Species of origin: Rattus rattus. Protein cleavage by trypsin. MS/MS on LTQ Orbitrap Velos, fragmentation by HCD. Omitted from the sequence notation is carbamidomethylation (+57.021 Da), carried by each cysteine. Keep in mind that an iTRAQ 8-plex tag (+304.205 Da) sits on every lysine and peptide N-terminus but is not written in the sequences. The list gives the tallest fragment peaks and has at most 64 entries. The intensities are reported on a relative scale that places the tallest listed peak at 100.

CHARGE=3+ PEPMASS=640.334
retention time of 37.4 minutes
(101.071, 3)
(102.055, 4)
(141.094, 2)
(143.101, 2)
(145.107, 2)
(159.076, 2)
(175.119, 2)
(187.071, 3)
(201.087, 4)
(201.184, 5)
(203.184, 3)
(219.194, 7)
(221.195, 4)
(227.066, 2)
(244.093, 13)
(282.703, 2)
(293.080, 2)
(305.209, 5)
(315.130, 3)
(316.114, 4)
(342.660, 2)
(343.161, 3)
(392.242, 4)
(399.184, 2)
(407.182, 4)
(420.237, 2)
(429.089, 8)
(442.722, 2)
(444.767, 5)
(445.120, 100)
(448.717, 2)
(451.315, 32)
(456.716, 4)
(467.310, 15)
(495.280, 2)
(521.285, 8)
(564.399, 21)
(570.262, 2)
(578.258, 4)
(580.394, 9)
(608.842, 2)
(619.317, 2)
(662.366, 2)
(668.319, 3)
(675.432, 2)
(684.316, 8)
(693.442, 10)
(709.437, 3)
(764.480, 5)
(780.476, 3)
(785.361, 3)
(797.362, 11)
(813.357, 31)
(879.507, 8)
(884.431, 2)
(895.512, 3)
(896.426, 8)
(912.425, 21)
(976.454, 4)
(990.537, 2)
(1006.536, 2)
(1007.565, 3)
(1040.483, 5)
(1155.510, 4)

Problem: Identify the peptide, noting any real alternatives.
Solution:
1. SEM(+31.99)EVQDAELK (0.90)

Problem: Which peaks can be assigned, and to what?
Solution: 451.315 -> y1, 564.399 -> y2, 282.703 -> y2 2+, 693.442 -> y3, 764.480 -> y4, 879.507 -> y5, 1007.565 -> y6, 392.242 -> b1, 521.285 -> b2, 684.316 -> b3, 813.357 -> b4, 912.425 -> b5, 1040.483 -> b6, 1155.510 -> b7, 675.432 -> y3-H2O, 990.537 -> y6-NH3, 495.280 -> y6-H2O 2+, 785.361 -> a4, 884.431 -> a5, 315.130 -> internal-QDA, 316.114 -> internal-DAE, 343.161 -> internal-VQD, 101.071 -> imm Q, 102.055 -> imm E, 305.209 -> whole tag

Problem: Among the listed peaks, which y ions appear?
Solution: y1, y2, y3, y4, y5 and y6.

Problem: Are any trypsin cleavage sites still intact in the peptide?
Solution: There are none.